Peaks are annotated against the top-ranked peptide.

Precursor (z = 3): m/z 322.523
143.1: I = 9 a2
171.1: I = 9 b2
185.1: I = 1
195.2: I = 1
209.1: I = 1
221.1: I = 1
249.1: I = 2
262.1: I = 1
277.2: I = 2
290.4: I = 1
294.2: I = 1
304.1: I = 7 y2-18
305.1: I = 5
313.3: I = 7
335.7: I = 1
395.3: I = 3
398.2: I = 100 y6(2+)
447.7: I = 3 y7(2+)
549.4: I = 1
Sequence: AVFVNIR[+10.0083]H - moderate
Observed mass: 964.547 Da

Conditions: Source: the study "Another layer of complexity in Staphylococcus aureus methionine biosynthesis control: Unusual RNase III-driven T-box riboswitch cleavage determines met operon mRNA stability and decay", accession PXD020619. Origin (species): Staphylococcus aureus subsp. aureus str. Newman. Recorded for this sample: strain: Newman; material: cells; medium: chemically defined medium without methionine; treatment: methionine addition after methionine deprivation; dose: 10 mM methionine. Proteins were subjected to digestion with trypsin. Low-resolution MS/MS; allow 0.5 m/z on fragment masses.